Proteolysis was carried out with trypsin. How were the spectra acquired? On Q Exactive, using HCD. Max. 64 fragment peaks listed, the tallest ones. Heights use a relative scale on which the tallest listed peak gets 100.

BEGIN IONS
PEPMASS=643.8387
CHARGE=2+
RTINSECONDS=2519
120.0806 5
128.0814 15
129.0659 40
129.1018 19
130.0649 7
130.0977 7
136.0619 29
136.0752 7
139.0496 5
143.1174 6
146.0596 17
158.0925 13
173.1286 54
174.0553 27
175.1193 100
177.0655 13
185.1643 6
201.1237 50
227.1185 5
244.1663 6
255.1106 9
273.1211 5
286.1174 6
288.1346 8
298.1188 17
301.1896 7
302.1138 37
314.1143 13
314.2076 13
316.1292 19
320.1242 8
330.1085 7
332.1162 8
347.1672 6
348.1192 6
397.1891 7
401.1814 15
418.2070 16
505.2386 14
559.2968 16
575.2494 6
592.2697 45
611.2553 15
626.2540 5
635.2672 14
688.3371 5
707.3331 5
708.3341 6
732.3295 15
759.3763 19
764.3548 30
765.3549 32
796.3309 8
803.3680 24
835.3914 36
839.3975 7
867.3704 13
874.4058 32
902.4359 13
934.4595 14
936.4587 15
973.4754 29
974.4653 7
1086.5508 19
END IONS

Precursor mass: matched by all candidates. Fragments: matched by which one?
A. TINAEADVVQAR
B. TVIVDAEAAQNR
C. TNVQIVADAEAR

Pick B, TVIVDAEAAQNR.

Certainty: 99%
Identified fragments: y1 175.1193, y5 559.2968, y6 688.3371, y7 759.3763, y8 874.4058, y9 973.4754, y10 1086.5508, b2 201.1237, b3 314.2076, y1-NH3 158.0925, a2 173.1286